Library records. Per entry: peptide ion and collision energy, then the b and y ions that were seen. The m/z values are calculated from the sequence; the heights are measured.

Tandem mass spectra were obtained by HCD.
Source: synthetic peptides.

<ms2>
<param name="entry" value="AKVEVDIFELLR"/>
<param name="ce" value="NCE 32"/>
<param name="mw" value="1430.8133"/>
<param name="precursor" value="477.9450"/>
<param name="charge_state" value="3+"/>
<productMz>175.119 200.139 201.147 214.629 288.203 299.208 321.676 339.203 378.219 395.745 401.287 428.250 527.319 530.330 629.358 642.346 677.398 755.430 790.482 902.498 905.509 1004.578 1031.541</productMz>
<intensity>23 9 1 1 19 6 3 8 1 1 58 10 12 100 1 48 75 21 5 3 2 1 1</intensity>
<annotation>"y1" "b2" "y3²⁺" "b4²⁺" "y2" "b3" "b6²⁺" "y5²⁺" "b7²⁺" "y6²⁺" "y3" "b4" "b5" "y4" "b11²⁺" "b6" "y5" "b7" "y6" "b8" "y7" "y8" "b9"</annotation>
</ms2>

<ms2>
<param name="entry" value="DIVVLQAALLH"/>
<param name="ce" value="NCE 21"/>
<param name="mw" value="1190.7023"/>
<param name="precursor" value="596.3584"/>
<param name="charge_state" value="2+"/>
<productMz>156.077 229.118 269.161 328.187 382.245 383.235 427.255 432.769 453.282 482.303 524.319 538.845 540.339 652.378 668.398 739.435 765.462 810.472 864.530 923.556 963.599</productMz>
<intensity>11 75 10 96 23 8 71 7 22 57 33 2 27 54 7 13 100 10 95 3 47</intensity>
<annotation>"y1" "b2" "y2" "b3" "y3" "y7²⁺" "b4" "y8²⁺" "y4" "y9²⁺" "y5" "y10²⁺" "b5" "y6" "b6" "b7" "y7" "b8" "y8" "b9" "y9"</annotation>
</ms2>

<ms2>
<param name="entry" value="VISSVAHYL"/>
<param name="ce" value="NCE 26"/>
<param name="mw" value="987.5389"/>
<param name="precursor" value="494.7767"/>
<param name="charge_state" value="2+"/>
<productMz>132.102 213.160 295.165 300.192 301.668 345.184 387.224 388.701 429.229 432.224 445.243 503.261 557.329 602.330 689.362 694.388 776.394 857.452 889.478</productMz>
<intensity>2 29 1 3 1 1 1 1 1 9 2 7 1 4 9 1 100 2 7</intensity>
<annotation>"y1" "b2" "y2" "b3" "y5²⁺" "y6²⁺" "b4" "y7²⁺" "b8²⁺" "y3" "y8²⁺" "y4" "b6" "y5" "y6" "b7" "y7" "b8" "y8"</annotation>
</ms2>

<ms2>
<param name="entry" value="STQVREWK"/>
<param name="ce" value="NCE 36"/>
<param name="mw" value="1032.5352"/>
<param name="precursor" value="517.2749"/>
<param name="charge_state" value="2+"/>
<productMz>147.113 189.087 317.146 333.192 416.214 423.235 444.222 462.235 473.759 572.315 618.336 701.358 717.404 845.463 887.437 946.510</productMz>
<intensity>69 26 7 44 2 10 11 3 25 27 31 68 81 100 21 9</intensity>
<annotation>"y1" "b2" "b3" "y2" "b4" "y6²⁺" "b7²⁺" "y3" "y7²⁺" "b5" "y4" "b6" "y5" "y6" "b7" "y7"</annotation>
</ms2>